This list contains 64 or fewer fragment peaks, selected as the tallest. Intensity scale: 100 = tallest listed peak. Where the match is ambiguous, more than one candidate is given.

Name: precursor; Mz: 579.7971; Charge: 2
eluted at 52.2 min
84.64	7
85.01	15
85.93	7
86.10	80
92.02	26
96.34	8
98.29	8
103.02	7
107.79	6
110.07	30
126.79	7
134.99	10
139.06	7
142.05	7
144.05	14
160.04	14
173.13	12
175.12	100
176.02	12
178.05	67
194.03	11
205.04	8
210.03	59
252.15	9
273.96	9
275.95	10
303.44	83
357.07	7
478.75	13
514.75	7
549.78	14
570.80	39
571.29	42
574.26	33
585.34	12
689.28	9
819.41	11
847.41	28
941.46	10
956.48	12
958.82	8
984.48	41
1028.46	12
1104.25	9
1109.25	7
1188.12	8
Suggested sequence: ISLRDMMHR
Probability correct: 95%
Theoretical neutral mass: 1157.5798 Da
Fragment annotation: 175.12 (y1), 86.10 (Imm-L/I), 571.29 (precursor-17^2+), 984.48 (b8), 570.80 (precursor-18^2+), 574.26 (y4), 110.07 (Imm-H), 847.41 (b7), 173.13 (a2), 585.34 (b5), 1028.46 (y8-17), 956.48 (a8), 941.46 (y7-17), 689.28 (y5), 514.75 (y8-17^2+)

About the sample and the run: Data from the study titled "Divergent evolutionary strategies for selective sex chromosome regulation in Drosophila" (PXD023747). The sample analysed here came from Drosophila virilis. The sample: treatment: FLAG-only control pull-down; extract: anti-FLAG affinity purification, on-bead tryptic digest. The proteins underwent trypsin digestion. Setup: Q Exactive HF, HCD.